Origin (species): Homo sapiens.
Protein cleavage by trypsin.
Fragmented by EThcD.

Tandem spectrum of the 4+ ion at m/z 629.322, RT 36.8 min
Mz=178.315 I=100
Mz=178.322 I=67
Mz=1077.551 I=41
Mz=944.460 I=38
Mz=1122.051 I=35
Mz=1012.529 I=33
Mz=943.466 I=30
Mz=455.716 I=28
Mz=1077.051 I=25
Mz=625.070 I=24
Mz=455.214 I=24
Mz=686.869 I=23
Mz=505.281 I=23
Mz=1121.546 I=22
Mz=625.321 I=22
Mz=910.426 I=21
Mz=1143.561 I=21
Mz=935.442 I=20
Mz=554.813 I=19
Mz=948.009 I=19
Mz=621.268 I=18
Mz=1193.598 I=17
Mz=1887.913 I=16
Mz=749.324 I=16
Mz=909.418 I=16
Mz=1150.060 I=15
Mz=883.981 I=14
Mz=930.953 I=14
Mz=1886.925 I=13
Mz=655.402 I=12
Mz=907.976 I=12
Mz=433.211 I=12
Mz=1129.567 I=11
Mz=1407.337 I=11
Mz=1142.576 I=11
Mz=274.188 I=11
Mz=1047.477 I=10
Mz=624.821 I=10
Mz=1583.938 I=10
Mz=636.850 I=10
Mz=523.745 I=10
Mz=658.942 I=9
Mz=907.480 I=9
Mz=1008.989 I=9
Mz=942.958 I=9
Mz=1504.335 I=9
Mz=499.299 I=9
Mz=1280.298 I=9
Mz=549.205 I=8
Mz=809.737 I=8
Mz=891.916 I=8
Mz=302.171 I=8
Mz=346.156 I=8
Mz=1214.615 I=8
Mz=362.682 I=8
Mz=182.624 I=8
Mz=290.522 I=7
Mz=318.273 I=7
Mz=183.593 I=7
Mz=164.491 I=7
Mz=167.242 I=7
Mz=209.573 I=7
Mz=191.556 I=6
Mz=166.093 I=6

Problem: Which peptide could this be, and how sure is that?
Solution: AKGQPREPQVYTLPPSQEEMTK (prob. 99%)

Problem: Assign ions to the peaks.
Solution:
c3: 274.188
c5: 499.299
c9 2+: 505.281
y9 2+: 523.745
c10 2+: 554.813
z5: 621.268
precursor-H2O 4+: 624.821
precursor-NH3 4+: 625.070
precursor-NH3 4+ 13C: 625.321
c6: 655.402
c12 2+: 686.869
z6: 749.324
z21 3+: 809.737
c16 2+: 883.981
z16 2+: 930.953
c17 2+: 948.009
z17 2+: 1008.989
c18 2+: 1012.529
c19 2+: 1077.051
c19 2+ 13C: 1077.551
z19 2+: 1121.546
z19 2+ 13C: 1122.051
y19 2+: 1129.567
c20 2+: 1142.576
z10: 1143.561
z20 2+: 1150.060

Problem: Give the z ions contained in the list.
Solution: z5, z6, z10, z16, z17, z19, z20 and z21.

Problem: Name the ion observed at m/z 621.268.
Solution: That's z5 at m/z 621.268, in other words the last 5 residues (EEMTK), charge 1+.

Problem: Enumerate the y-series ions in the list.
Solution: y9 and y19.

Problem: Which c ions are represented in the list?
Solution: c3, c5, c6, c9, c10, c12, c16, c17, c18, c19 and c20.